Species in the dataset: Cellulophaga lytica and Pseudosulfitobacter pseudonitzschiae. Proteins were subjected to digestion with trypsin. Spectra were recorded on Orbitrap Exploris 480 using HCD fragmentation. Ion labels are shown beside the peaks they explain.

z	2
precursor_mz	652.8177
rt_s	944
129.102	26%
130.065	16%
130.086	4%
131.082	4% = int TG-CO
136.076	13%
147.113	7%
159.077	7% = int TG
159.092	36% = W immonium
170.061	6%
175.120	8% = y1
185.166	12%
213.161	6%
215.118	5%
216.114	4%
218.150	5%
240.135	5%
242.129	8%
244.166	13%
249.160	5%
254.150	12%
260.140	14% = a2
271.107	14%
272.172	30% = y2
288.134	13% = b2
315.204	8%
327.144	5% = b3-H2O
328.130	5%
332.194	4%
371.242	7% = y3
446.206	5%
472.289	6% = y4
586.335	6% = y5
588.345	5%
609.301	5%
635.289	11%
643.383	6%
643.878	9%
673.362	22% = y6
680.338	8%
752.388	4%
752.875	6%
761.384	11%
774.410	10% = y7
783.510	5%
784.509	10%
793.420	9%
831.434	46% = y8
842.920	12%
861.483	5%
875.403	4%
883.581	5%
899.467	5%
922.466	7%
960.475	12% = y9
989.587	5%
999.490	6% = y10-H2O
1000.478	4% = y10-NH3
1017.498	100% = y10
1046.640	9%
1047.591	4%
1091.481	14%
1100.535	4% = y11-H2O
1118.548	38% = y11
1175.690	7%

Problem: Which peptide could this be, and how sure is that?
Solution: WTGEGTSNTVPR
Confidence in the match: 99%
Alternatives: nothing close

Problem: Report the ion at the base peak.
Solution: The m/z 1017.498 peak is y10, meaning the last 10 residues (GEGTSNTVPR), charge 1+.

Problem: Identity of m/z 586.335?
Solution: The ion observed at m/z 586.335 is y5. It represents the last 5 residues (NTVPR), charge 1+.

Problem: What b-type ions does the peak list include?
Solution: b2.

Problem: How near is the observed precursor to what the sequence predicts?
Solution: The calculated m/z equals 652.8151; accordingly, the error equals +4.0 ppm.